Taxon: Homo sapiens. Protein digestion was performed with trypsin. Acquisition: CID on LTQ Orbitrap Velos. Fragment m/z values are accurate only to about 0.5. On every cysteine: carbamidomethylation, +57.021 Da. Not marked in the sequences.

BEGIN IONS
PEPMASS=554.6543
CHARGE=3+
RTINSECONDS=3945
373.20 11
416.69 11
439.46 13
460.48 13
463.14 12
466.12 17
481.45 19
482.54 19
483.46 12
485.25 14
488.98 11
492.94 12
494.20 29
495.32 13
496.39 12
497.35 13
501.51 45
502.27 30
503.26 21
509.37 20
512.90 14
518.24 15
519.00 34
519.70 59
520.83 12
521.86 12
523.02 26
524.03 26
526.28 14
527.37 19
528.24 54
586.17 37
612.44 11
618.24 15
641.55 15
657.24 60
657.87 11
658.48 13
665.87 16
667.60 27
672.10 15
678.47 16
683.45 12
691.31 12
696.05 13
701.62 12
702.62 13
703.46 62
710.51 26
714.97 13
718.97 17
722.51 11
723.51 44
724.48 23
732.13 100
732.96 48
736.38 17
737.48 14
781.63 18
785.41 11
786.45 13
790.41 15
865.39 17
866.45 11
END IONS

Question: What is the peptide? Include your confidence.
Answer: VVTR[Label:13C(6)15N(4)]GPGLSQAFVGQK[Label:13C(6)15N(2)]
Match confidence: very high, 99%

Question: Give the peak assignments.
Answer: 586.17 is y5, 657.24 is y6, 785.41 is y7, 732.13 is y14^2, 466.12 is b4, 790.41 is b8, 612.44 is b12^2